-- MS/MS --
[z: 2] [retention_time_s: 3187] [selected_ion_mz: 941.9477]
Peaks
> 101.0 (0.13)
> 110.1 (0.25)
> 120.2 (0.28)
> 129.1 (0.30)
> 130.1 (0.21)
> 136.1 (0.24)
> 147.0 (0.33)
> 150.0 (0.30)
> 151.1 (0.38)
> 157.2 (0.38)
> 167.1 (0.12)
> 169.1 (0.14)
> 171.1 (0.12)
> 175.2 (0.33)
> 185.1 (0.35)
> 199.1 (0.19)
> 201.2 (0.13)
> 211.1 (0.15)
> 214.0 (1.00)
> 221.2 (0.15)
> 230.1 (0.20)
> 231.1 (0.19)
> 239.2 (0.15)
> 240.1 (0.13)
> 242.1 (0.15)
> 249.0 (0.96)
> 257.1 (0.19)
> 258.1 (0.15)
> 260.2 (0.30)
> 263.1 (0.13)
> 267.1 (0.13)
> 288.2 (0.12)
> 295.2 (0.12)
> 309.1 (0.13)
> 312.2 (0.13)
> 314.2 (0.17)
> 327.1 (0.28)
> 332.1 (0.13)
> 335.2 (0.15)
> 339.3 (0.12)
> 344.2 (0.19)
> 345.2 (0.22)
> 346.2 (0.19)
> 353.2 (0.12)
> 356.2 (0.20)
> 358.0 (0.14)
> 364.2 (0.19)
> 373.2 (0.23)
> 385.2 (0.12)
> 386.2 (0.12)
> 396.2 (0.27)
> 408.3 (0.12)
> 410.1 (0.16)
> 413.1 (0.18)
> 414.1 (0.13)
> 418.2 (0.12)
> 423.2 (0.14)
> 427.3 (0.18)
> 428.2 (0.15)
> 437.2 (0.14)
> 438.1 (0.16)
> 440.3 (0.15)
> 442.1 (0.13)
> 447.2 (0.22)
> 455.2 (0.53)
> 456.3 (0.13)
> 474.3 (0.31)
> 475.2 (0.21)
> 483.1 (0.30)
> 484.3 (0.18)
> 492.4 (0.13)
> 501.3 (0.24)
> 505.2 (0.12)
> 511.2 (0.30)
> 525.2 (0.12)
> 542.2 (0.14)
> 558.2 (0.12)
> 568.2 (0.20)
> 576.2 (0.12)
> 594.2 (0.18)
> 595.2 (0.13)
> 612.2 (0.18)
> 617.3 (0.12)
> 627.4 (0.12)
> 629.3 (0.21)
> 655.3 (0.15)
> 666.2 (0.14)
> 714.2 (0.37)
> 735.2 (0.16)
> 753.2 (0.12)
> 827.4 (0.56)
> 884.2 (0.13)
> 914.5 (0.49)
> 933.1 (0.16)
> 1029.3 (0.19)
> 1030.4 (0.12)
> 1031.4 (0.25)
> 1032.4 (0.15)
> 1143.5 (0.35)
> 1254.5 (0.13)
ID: TM[Oxidation]FDTQNDSPTQQLLK (almost certain)
PTMs: oxidation on M2
Elemental formula: C79H127N21O30S
Monoisotopic mass: 1881.8778 Da
Mass error: +1.6 ppm
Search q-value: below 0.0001
Protein match: Putative virion structural protein 6 (SPN3US_0062, G5DEF5)
Precursor neutral mass: 1881.881 Da
Assigned peaks: b2 = 249.0, y7 = 827.4, y8 = 914.5, y10 = 1143.5, y1 = 147.0, y2 = 260.2, a4 = 483.1, y1-H2O = 129.1, b4 = 511.2, b3 = 396.2, y4 = 501.3, y3 = 373.2, y5 = 629.3, y3-NH3 = 356.2, b5 = 612.2, b5-H2O = 594.2, p-H2O^2+ = 933.1, y2-H2O = 242.1, b11 = 1254.5

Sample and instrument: The material is from Salmonella phage SPN3US. Sample conditions: material: cells; medium: M9CA medium with glucose. Protease for the digest: trypsin. MS/MS acquired on Orbitrap Fusion Lumos. Fragment masses are of low resolution, good to about 0.5 m/z.